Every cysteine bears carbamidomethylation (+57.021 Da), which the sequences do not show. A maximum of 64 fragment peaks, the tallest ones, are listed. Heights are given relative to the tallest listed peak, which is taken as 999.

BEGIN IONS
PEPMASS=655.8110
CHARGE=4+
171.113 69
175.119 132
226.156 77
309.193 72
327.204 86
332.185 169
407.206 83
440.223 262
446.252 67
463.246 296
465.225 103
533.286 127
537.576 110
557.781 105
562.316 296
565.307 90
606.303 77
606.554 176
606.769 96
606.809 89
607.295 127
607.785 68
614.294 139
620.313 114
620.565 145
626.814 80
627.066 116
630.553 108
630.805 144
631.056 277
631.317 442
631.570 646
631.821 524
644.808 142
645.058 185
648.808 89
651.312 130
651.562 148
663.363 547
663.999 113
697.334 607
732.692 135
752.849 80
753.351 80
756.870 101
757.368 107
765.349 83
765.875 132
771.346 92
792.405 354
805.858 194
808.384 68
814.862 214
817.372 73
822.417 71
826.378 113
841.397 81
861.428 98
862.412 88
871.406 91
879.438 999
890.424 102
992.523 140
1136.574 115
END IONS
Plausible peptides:
1. TPKHS(ph)PIKEEPCGSLSETVCKR (confidence 0.70)
2. T(ph)PKHSPIKEEPCGSLSETVCKR (confidence 0.30)
These differ only in where the modification sits.
Observed mass: 2619.215 Da
Interpreted peaks (top candidate): 171.113 a2, 175.119 y1, 226.156 int. PK, 309.193 b3-H2O, 327.204 b3, 332.185 y5^2, 440.223 y7^2, 446.252 b4-H2O, 463.246 y3, 465.225 y12^3, 533.286 b5-H3PO4, 562.316 y4, 565.307 b10-H3PO4^2, 614.294 b10^2, 630.553 y21^4, 630.805 y21^4+i, 631.056 y21^4+2i, 631.317 precursor-H3PO4^4, 631.570 precursor-H3PO4^4+i, 631.821 precursor-H3PO4^4+2i, 648.808 y11^2, 651.312 precursor-H2O^4, 651.562 precursor-NH3^4, 663.363 y5, 663.999 y17^3, 697.334 y12^2, 752.849 y13-H2O^2, 753.351 y13-H2O^2+i, 765.349 y19^3, 765.875 b14-H3PO4^2, 771.346 b13^2, 792.405 y6, 805.858 b14-H2O^2, 814.862 b14^2, 817.372 y14-H2O^2, 822.417 b15-H3PO4^2, 826.378 y14^2, 841.397 b7, 861.428 y7-H2O, 862.412 y7-NH3, 871.406 b15^2, 879.438 y7, 890.424 y15^2, 992.523 y8, 1136.574 y10

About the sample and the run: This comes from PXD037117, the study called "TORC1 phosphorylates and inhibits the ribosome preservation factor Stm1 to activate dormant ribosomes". The study's record names Saccharomyces cerevisiae and Homo sapiens. The sample: extract: phosphopeptides (Fe(III)-IMAC enrichment). MS used: Orbitrap Fusion Lumos.